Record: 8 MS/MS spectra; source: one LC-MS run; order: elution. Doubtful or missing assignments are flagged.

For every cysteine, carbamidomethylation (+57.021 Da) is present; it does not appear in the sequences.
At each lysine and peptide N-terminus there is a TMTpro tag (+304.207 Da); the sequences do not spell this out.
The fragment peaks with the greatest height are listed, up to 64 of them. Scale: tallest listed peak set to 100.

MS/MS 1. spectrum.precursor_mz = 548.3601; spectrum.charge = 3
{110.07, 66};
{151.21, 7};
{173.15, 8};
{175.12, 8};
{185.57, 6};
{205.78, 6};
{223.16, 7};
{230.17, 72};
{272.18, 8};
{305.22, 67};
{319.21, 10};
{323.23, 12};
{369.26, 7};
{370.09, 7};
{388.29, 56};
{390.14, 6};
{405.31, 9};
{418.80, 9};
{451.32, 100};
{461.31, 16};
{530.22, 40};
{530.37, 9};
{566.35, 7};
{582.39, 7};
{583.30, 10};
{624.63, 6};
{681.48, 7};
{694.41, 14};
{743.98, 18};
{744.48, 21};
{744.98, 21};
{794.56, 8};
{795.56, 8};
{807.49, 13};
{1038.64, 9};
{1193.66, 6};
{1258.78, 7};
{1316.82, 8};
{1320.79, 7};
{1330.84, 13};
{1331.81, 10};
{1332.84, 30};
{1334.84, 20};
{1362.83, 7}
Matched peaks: -
Top candidate: not identified

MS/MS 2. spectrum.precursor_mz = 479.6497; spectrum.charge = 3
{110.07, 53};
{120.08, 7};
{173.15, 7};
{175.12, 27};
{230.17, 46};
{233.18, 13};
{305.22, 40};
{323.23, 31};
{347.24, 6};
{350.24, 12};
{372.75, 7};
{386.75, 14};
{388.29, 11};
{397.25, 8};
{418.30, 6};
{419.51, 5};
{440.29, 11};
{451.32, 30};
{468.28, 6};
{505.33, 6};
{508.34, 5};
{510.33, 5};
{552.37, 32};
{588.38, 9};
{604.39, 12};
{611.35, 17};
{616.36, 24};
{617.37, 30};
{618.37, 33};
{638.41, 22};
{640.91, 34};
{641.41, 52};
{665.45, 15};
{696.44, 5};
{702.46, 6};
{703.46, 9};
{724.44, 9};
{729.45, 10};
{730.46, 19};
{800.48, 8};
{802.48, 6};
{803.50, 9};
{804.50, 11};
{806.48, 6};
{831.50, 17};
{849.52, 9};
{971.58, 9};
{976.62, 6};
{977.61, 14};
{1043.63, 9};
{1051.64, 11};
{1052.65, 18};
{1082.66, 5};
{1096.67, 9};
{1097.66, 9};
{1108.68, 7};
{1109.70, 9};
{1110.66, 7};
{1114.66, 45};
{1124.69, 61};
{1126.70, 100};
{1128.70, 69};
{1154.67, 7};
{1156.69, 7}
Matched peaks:
| m/z | ion |
|---|---|
| 451.32 | y1 |
| 552.37 | y2 |
| 665.45 | y3 |
| 510.33 | y7(2+) |
| 418.30 | b1 |
| 305.22 | tag ion |
Top candidate: LGSPILTK
Estimated probability: 35%
Other candidates: n/a

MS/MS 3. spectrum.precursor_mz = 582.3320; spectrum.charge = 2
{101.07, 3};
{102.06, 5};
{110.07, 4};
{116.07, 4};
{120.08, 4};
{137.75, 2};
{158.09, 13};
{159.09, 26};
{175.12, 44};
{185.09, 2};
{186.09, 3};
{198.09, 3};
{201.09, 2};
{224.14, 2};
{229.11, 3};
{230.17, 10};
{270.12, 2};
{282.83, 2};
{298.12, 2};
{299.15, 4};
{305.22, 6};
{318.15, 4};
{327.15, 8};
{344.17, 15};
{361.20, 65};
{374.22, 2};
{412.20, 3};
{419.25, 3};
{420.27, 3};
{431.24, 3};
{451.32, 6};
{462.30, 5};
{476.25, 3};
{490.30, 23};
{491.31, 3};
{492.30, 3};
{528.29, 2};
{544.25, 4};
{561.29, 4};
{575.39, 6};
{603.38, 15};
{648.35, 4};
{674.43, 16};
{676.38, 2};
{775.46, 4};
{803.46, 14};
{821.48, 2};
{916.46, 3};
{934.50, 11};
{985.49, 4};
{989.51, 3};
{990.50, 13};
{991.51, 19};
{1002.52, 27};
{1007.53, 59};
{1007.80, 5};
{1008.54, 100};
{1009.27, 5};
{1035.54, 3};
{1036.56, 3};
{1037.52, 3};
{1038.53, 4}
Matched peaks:
| m/z | ion |
|---|---|
| 175.12 | y1 |
| 361.20 | y2 |
| 561.29 | y4 |
| 490.30 | b2 |
| 603.38 | b3 |
| 674.43 | b4 |
| 803.46 | b5 |
| 158.09 | y1-NH3 |
| 344.17 | y2-NH3 |
| 544.25 | y4-NH3 |
| 462.30 | a2 |
| 575.39 | a3 |
| 101.07 | imm. Q |
| 102.06 | imm. E |
| 159.09 | imm. W |
| 305.22 | tag ion |
Top candidate: GQLAEWR
Estimated probability: 65%
Other candidates: n/a

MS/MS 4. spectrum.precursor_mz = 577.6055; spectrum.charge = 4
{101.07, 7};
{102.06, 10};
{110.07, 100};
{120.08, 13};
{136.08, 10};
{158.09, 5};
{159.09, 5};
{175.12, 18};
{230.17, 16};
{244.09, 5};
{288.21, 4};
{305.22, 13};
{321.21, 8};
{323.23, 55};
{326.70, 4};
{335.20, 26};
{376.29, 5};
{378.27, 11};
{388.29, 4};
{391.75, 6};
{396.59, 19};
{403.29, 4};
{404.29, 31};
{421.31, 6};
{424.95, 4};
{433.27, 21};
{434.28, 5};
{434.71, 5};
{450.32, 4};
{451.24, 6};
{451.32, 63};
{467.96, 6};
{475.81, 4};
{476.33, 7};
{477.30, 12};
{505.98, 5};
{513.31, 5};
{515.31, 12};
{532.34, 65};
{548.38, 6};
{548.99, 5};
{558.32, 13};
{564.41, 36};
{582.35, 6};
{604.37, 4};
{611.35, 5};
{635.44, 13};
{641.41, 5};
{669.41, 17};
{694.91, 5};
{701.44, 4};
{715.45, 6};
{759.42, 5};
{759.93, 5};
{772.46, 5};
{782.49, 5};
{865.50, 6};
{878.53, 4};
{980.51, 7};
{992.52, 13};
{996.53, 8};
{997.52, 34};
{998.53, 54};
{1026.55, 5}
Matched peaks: -
Top candidate: unidentified

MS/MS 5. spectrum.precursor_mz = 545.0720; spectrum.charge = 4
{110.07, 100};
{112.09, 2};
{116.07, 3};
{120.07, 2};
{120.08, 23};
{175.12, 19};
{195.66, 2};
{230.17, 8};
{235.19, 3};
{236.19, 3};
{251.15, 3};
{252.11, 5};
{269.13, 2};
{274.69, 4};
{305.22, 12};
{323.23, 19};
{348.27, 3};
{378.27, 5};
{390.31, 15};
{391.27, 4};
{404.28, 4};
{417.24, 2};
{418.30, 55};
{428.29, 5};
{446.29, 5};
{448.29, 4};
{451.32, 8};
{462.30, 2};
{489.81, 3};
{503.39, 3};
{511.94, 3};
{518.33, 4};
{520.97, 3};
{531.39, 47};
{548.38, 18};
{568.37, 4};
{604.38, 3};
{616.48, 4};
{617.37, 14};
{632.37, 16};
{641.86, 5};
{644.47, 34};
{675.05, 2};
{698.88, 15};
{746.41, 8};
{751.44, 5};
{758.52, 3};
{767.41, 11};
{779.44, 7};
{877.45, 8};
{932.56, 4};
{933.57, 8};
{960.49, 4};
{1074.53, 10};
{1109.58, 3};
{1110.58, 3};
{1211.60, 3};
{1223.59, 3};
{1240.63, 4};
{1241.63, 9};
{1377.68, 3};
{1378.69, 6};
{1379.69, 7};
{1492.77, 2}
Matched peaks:
| m/z | ion |
|---|---|
| 116.07 | y1 |
| 767.41 | y12(2+) |
| 511.94 | y12(3+) |
| 418.30 | b1 |
| 531.39 | b2 |
| 644.47 | b3 |
| 390.31 | a1 |
| 503.39 | a2 |
| 616.48 | a3 |
| 112.09 | imm. R-NH3 |
| 120.08 | imm. F |
| 305.22 | tag ion |
Top candidate: LLLRACLEFWRVISP
Estimated probability: 35%
Other candidates: n/a

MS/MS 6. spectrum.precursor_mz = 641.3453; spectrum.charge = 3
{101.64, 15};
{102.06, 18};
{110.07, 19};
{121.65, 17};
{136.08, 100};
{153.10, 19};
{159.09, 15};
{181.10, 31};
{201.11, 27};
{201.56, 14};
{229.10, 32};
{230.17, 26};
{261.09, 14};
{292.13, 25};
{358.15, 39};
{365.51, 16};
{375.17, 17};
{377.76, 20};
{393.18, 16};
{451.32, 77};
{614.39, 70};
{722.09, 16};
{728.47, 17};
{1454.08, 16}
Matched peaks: -
Top candidate: no reliable match

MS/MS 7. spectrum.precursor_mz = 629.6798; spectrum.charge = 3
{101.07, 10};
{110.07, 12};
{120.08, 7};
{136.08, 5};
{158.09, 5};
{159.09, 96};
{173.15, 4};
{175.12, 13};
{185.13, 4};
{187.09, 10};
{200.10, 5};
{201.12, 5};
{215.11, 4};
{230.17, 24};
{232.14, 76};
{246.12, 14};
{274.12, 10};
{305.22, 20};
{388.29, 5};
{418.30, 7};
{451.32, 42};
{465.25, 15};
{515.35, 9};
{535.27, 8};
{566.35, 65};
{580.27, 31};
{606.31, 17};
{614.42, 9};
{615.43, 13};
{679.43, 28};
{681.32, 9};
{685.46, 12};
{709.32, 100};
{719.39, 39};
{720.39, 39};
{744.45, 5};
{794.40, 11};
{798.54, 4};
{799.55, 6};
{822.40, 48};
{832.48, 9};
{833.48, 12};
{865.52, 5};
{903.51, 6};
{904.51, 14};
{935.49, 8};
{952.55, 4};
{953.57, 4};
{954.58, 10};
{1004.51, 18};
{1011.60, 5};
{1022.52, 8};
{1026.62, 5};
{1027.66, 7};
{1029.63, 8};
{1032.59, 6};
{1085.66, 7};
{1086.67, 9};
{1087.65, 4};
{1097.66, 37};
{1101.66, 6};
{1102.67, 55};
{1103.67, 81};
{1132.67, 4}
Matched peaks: -
Top candidate: unassigned

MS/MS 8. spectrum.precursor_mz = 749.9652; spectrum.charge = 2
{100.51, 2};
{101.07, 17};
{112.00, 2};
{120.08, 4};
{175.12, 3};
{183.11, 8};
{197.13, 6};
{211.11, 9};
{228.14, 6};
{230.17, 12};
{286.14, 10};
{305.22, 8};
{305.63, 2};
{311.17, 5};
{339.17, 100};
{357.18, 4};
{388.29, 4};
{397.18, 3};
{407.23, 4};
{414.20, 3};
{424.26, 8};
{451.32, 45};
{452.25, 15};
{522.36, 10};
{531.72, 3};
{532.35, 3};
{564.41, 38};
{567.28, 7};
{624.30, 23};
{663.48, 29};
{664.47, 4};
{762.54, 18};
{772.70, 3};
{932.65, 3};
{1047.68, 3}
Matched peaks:
| m/z | ion |
|---|---|
| 451.32 | y1 |
| 564.41 | y2 |
| 663.48 | y3 |
| 1047.68 | y6 |
| 452.25 | b1 |
| 567.28 | b2 |
| 424.26 | a1 |
| 305.22 | tag ion |
Top candidate: M[Oxidation]DLRVLK
Estimated probability: 60%
Other candidates: n/a

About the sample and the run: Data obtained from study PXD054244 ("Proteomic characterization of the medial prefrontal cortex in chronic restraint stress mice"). Sampled organism(s): Mus musculus. Sample conditions: material: medial prefrontal cortex. Digestion enzyme: trypsin. Instrument = Orbitrap Fusion Lumos.